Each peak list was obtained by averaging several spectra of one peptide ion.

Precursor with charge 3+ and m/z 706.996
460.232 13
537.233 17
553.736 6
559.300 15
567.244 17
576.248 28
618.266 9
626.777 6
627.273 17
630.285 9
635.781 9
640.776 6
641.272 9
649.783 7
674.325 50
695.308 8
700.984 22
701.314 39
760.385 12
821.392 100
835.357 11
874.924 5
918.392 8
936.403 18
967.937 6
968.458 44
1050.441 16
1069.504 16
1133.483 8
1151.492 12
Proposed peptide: ANDVHPSNTNTFFDVSEPK [0.99]
Modified residues: none
Formula: C92H135N25O33
Theoretical neutral mass: 2117.9654 Da
Share of listed intensity explained: 84%
Bond coverage: 9 of 18
Peaks accounted for:
- 460.232: y4
- 559.300: y5
- 674.325: y6
- 821.392: y7
- 968.458: y8
- 1069.504: y9
- 537.233: b5
- 835.357: b8
- 936.403: b9
- 1050.441: b10
- 1151.492: b11
- 576.248: b11(2+)
- 649.783: b12(2+)
- 918.392: b9-H2O
- 1133.483: b11-H2O
- 567.244: b11-H2O(2+)
- 640.776: b12-H2O(2+)
- 641.272: b12-NH3(2+)
- 700.984: p-H2O(3+)
- 701.314: p-NH3(3+)

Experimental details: organism=Zea mays. Fragmentation mode: CID.